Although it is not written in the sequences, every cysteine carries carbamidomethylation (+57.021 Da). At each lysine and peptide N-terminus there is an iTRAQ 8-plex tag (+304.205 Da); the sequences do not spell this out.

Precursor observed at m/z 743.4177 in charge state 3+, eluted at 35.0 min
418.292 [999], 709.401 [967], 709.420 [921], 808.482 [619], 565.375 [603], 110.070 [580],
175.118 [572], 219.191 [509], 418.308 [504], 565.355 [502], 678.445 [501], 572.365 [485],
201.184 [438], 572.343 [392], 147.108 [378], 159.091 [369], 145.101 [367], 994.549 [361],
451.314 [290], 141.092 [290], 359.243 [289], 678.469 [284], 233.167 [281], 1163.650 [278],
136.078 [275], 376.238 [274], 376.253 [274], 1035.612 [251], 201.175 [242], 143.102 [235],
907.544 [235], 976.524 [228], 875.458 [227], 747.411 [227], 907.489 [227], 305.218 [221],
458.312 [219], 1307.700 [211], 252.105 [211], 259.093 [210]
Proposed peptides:
  LFLGGDSAGANLVHNVALR - 99%
Mods: only the fixed ones
Chemical formula: C92[13C]7H162N29[15N]O28
Calculated monoisotopic mass: 2227.2380 Da
Precursor error: -3.0 ppm
Intensity explained: 45%
Source protein: Alpha/beta hydrolase fold-3 domain-containing protein (Ahy_A05g025005, A0A445D7C7)
Residues: 162-180
Observed mass: 2227.231 Da
Assigned peaks:
418.292 [999] [b1], 709.401 [967] [y6], 709.420 [921] [unassigned], 808.482 [619] [y7], 565.375 [603] [b2], 110.070 [580] [immonium H],
175.118 [572] [y1], 219.191 [509] [unassigned], 418.308 [504] [unassigned], 565.355 [502] [unassigned], 678.445 [501] [b3], 572.365 [485] [unassigned],
201.184 [438] [unassigned], 572.343 [392] [y5], 147.108 [378] [unassigned], 159.091 [369] [unassigned], 145.101 [367] [unassigned], 994.549 [361] [b7],
451.314 [290] [unassigned], 141.092 [290] [unassigned], 359.243 [289] [y3], 678.469 [284] [unassigned], 233.167 [281] [unassigned], 1163.650 [278] [y11],
136.078 [275] [unassigned], 376.238 [274] [unassigned], 376.253 [274] [unassigned], 1035.612 [251] [y9], 201.175 [242] [unassigned], 143.102 [235] [unassigned],
907.544 [235] [unassigned], 976.524 [228] [b7-18], 875.458 [227] [unassigned], 747.411 [227] [unassigned], 907.489 [227] [unassigned], 305.218 [221] [unassigned],
458.312 [219] [y4], 1307.700 [211] [b11], 252.105 [211] [unassigned], 259.093 [210] [unassigned]

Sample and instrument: Source organism: Arachis hypogaea. Sample details: run type: fraction series; material: shell; extract: high-pH reversed-phase peptide fraction; itraq channels: mixed treatment conditions. Peptides were produced with trypsin as the protease. Spectra were acquired on TripleTOF 5600.